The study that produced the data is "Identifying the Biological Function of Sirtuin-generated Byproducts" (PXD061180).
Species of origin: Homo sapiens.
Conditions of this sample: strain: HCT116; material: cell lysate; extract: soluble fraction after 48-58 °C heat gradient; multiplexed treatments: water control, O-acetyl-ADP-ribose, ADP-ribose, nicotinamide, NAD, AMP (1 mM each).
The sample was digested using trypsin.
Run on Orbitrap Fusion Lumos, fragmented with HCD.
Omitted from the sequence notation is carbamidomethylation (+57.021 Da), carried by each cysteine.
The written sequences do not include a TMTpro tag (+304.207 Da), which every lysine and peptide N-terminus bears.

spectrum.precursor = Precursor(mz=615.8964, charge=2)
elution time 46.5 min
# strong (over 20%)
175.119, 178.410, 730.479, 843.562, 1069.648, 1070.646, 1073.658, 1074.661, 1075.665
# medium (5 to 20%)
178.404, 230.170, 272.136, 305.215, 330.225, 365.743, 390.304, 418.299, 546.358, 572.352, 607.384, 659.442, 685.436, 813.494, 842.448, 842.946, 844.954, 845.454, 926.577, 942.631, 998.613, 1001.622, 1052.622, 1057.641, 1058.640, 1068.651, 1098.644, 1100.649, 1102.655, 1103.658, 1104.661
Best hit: LQLALVNR (99%)
Elemental formula: C49[13C]7H100N14[15N]2O14
Precursor mass error: +0.2 ppm
Cleavages seen: 7 of 7
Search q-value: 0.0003
From protein: Histone-lysine N-methyltransferase SETMAR (SETMAR, Q53H47)
Position in protein: 573-580
Peak annotations:
175.119,y1
272.136,y2-17
305.215,whole tag
390.304,a1
418.299,b1
546.358,b2
572.352,y5
607.384,prec-17^2
659.442,b3
685.436,y6
730.479,b4
813.494,y7
843.562,b5
942.631,b6